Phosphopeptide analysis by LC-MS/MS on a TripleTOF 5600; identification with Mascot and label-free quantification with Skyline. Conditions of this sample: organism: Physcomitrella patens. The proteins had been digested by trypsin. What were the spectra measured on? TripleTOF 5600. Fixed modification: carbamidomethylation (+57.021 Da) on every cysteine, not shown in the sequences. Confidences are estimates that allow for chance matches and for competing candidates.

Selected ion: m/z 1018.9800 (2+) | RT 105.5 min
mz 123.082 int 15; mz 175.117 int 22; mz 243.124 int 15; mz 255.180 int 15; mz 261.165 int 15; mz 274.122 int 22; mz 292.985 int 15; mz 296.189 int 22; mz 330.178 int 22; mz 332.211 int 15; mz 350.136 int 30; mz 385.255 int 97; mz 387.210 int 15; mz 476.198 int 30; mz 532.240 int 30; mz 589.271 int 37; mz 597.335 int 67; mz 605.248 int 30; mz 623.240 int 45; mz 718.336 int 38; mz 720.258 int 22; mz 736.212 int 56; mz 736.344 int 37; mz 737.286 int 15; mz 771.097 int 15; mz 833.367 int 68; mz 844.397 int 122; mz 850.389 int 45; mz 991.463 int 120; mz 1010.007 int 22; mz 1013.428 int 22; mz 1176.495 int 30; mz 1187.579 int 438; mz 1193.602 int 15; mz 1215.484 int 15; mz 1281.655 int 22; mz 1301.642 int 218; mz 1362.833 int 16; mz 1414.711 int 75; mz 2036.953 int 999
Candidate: FSDCILNPVFSCPDPIR
Reliability: secure, 99%
Other possibilities: none
Cleavages seen: 9 of 16 | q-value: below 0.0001 | Measured neutral mass: 2035.945 Da
Assigned peaks:
mz 123.082 int 15 annotation unassigned; mz 175.117 int 22 annotation y(1); mz 243.124 int 15 annotation unassigned; mz 255.180 int 15 annotation unassigned; mz 261.165 int 15 annotation unassigned; mz 274.122 int 22 annotation internal CI; mz 292.985 int 15 annotation unassigned; mz 296.189 int 22 annotation unassigned; mz 330.178 int 22 annotation unassigned; mz 332.211 int 15 annotation unassigned; mz 350.136 int 30 annotation b(3); mz 385.255 int 97 annotation y(3); mz 387.210 int 15 annotation unassigned; mz 476.198 int 30 annotation unassigned; mz 532.240 int 30 annotation unassigned; mz 589.271 int 37 annotation unassigned; mz 597.335 int 67 annotation y(5); mz 605.248 int 30 annotation b(5)-H2O; mz 623.240 int 45 annotation b(5); mz 718.336 int 38 annotation b(6)-H2O; mz 720.258 int 22 annotation unassigned; mz 736.212 int 56 annotation unassigned; mz 736.344 int 37 annotation b(6); mz 737.286 int 15 annotation unassigned; mz 771.097 int 15 annotation unassigned; mz 833.367 int 68 annotation unassigned; mz 844.397 int 122 annotation y(7); mz 850.389 int 45 annotation b(7); mz 991.463 int 120 annotation y(8); mz 1010.007 int 22 annotation unassigned; mz 1013.428 int 22 annotation unassigned; mz 1176.495 int 30 annotation unassigned; mz 1187.579 int 438 annotation y(10); mz 1193.602 int 15 annotation unassigned; mz 1215.484 int 15 annotation unassigned; mz 1281.655 int 22 annotation unassigned; mz 1301.642 int 218 annotation y(11); mz 1362.833 int 16 annotation unassigned; mz 1414.711 int 75 annotation y(12); mz 2036.953 int 999 annotation precursor